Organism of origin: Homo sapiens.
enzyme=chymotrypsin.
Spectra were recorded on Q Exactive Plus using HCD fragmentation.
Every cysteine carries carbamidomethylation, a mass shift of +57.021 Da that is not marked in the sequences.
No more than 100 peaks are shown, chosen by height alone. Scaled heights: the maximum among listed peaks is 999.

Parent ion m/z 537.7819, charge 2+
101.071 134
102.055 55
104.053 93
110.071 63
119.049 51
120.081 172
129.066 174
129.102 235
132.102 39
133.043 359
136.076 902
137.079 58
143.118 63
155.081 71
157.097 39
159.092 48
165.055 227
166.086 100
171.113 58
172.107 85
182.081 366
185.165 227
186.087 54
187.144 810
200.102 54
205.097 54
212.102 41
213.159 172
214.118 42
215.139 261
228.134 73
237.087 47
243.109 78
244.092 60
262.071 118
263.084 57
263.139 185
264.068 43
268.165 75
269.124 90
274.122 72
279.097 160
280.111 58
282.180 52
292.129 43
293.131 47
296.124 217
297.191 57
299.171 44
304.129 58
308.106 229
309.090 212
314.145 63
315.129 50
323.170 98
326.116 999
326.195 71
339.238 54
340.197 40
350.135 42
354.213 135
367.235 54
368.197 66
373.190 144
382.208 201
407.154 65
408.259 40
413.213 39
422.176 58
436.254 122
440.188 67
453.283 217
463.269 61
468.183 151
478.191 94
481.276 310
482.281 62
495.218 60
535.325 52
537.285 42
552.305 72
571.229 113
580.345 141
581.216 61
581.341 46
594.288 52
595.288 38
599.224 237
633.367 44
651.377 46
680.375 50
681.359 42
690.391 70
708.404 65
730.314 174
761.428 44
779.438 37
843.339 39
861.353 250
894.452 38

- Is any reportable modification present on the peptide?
  No, nothing to report.

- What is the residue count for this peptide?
  12 residues in total.

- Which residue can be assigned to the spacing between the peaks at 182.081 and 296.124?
  The step is 114.043; asparagine (N) has residue mass 114.043 and matches it.

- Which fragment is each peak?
  182.081 (y_1), 296.124 (y_2), 495.218 (y_5), 594.288 (y_6), 157.097 (b_2), 214.118 (b_3), 481.276 (b_6), 580.345 (b_7), 651.377 (b_8), 708.404 (b_9), 779.438 (b_10), 279.097 (y_2-NH3), 350.135 (y_3-NH3), 407.154 (y_4-NH3), 478.191 (y_5-NH3), 463.269 (b_6-H2O), 633.367 (b_8-H2O), 690.391 (b_9-H2O), 761.428 (b_10-H2O), 129.102 (a_2), 453.283 (a_6), 200.102 (AGA internal), 212.102 (GGP internal), 228.134 (VAG internal), 243.109 (GAN internal), 268.165 (PGL internal), 269.124 (GGPG internal), 299.171 (VAGA internal), 314.145 (AGAN internal), 367.235 (PGLV internal), 136.076 (immonium Y), 137.079 (immonium Y+i), 482.281 (b_6+i), 595.288 (y_6+i)

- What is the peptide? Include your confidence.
  VGGPGLVAGANY
Certainty: 99%